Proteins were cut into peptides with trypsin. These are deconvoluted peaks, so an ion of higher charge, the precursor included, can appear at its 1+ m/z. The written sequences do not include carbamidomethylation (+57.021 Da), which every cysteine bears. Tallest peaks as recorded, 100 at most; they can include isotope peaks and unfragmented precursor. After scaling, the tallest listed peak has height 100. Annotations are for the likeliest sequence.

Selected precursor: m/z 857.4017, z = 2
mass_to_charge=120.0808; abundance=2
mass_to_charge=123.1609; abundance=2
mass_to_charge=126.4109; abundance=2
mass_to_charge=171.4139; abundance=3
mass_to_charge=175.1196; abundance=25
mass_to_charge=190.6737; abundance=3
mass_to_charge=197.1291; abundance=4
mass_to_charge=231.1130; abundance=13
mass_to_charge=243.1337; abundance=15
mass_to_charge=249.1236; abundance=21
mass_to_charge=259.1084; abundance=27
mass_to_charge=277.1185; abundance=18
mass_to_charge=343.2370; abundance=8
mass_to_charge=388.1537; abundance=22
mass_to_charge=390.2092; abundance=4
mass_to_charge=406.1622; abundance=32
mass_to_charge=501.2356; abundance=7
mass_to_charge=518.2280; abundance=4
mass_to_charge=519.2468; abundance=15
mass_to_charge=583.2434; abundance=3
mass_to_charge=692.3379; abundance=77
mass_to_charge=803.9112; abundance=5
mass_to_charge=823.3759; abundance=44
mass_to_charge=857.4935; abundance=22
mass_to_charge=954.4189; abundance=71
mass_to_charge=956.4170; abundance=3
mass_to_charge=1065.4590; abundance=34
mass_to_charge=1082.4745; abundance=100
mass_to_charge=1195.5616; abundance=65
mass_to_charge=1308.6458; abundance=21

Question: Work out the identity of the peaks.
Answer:
| m/z | ion |
|---|---|
| 120.0808 | imm(F) |
| 175.1196 | y1 |
| 243.1337 | int(EL) |
| 249.1236 | a2 |
| 259.1084 | b2-H2O |
| 277.1185 | b2 |
| 388.1537 | b3-H2O |
| 406.1622 | b3 |
| 501.2356 | b4-H2O |
| 518.2280 | int(PASFD) |
| 519.2468 | b4 |
| 692.3379 | y6 |
| 823.3759 | y7 |
| 954.4189 | y8 |
| 1065.4590 | y9-NH3 |
| 1082.4745 | y9 |
| 1195.5616 | y10 |
| 1308.6458 | y11 |

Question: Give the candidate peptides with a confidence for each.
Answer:
#1 EFELLQMMPASFDR 0.99